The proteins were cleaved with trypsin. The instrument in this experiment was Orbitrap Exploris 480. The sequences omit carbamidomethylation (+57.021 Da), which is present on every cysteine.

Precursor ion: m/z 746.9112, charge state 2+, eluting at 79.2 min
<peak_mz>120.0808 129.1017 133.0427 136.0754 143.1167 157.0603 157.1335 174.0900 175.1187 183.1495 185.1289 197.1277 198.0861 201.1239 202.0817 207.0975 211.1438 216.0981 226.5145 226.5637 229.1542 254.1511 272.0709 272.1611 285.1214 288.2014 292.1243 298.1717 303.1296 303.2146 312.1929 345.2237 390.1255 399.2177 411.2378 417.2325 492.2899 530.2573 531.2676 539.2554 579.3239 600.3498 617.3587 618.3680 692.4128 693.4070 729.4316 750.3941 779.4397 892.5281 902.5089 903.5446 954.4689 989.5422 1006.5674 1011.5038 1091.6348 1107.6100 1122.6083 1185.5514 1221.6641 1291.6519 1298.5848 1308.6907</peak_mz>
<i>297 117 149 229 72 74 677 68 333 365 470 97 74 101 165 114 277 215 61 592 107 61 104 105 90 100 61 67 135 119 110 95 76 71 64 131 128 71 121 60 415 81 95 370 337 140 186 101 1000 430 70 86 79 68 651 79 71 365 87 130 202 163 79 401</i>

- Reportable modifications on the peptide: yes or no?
  None to report.

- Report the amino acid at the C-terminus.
  It is arginine (R).

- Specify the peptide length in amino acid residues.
  14 residues long.

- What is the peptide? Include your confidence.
  ALSNTNLSLSFGIR
ID confidence: almost certain

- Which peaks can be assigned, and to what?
  m/z 779.4397: y7
m/z 157.1335: a2
m/z 1006.5674: y9
m/z 185.1289: b2
m/z 892.5281: y8
m/z 579.3239: y5
m/z 1308.6907: y12
m/z 1107.6100: y10
m/z 692.4128: y6
m/z 175.1187: y1
m/z 120.0808: imm. F
m/z 216.0981: int. NT
m/z 1221.6641: y11
m/z 202.0817: int. SN
m/z 1291.6519: y12-NH3
m/z 303.1296: int. SNT
m/z 492.2899: y4
m/z 272.1611: b3
m/z 201.1239: int. LS
m/z 288.2014: y2
m/z 345.2237: y3
m/z 285.1214: int. SNT-H2O
m/z 198.0861: int. NT-H2O
m/z 989.5422: y9-NH3
m/z 254.1511: b3-H2O

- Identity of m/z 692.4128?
  The peak at m/z 692.4128 is y6: the last 6 residues (LSFGIR), charge 1+.

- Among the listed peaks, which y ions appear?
  y1, y2, y3, y4, y5, y6, y7, y8, y9, y10, y11 and y12.